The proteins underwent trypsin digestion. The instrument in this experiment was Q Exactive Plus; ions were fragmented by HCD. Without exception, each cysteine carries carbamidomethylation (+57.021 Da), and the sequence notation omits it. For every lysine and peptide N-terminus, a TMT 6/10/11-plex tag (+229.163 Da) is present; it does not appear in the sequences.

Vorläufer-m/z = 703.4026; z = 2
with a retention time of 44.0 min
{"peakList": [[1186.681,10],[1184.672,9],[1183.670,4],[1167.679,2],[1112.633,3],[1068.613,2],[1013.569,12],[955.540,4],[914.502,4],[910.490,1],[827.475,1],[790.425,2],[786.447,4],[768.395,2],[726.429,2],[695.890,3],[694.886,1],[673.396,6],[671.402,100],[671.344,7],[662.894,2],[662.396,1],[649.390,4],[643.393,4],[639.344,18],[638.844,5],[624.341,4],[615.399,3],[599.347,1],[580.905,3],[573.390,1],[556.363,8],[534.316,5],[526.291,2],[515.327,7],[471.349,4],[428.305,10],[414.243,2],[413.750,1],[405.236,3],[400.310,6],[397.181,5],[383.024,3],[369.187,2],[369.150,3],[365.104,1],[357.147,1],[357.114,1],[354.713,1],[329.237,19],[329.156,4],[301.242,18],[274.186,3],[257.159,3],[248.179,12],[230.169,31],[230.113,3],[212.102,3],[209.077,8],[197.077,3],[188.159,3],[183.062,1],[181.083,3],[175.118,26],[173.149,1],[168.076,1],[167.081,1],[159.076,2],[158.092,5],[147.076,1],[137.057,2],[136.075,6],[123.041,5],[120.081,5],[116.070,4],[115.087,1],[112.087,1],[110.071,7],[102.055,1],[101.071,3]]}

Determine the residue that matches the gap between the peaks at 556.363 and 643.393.
Difference 87.030, in line with serine (S) (residue mass 87.032).

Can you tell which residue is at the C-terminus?
Residue: arginine (R).

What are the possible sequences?
VVQSM(+15.99)TQLVR
Posterior probability: 99%

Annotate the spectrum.
  101.071 Imm-Q
  112.087 Imm-R-NH3
  158.092 y1-NH3
  175.118 y1
  230.169 tag ion
  257.159 y2-NH3
  274.186 y2
  301.242 a1
  329.237 b1
  400.310 a2
  428.305 b2
  515.327 y4
  556.363 b3
  599.347 y5-NH3
  615.399 a4
  643.393 b4
  671.402 precursor-CH4SO++
  694.886 precursor-NH3++
  726.429 b5-CH4SO
  786.447 y7-CH4SO
  790.425 b5
  827.475 b6-CH4SO
  914.502 y8-CH4SO
  955.540 b7-CH4SO
  1013.569 y9-CH4SO
  1068.613 b8-CH4SO

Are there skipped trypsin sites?
None were missed.

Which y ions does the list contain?
y1, y2 and y4.

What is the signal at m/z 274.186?
It is y2 at m/z 274.186: the last 2 residues (VR), charge 1+.

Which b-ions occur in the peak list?
b1, b2, b3, b4 and b5.